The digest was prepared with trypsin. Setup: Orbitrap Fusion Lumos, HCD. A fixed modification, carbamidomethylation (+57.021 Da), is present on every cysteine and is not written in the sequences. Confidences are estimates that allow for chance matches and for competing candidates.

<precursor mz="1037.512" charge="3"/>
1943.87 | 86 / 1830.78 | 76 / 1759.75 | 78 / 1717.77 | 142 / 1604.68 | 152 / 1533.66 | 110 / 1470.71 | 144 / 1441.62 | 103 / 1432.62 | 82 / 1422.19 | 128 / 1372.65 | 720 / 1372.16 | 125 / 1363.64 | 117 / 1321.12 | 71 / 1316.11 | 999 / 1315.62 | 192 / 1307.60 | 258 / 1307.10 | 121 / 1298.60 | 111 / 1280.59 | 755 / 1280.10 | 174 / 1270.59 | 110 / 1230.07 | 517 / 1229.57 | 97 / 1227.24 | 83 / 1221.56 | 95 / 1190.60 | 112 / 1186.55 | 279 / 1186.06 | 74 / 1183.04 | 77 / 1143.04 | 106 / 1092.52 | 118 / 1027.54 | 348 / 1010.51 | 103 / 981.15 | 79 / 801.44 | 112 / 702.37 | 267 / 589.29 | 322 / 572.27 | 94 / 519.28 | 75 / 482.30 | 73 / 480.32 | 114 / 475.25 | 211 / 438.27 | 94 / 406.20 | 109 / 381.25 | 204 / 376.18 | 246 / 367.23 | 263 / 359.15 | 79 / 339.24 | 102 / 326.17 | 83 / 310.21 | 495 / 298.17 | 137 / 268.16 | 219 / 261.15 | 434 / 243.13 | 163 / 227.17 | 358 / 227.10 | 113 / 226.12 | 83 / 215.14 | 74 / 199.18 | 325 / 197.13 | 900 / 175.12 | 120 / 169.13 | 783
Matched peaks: -
Shortlist: unassigned
Neutral mass: 3109.514 Da